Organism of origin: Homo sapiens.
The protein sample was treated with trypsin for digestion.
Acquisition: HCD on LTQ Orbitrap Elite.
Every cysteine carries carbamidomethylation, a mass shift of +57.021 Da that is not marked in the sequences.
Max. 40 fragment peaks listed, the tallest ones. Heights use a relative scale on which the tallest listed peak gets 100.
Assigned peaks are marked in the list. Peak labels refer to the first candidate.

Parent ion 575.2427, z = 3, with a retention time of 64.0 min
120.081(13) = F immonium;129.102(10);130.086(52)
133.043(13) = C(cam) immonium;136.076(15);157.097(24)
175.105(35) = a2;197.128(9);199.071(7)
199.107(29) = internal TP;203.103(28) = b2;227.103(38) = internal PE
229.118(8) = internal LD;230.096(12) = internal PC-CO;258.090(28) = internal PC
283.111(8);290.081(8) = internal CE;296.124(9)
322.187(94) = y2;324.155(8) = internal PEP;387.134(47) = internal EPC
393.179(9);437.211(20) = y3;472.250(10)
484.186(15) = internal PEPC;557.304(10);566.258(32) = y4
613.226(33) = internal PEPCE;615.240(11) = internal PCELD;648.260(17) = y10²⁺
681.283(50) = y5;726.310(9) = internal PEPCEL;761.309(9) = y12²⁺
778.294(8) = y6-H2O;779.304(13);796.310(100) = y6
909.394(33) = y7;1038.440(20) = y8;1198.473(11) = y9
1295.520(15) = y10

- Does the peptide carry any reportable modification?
  No modifications to list.

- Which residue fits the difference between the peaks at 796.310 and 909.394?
  The observed gap, 113.084, agrees with the residue mass of leucine or isoleucine (L/I), 113.084.

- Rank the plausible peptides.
  TTPEPCELDDEDFR
Conf.: very strong, 99%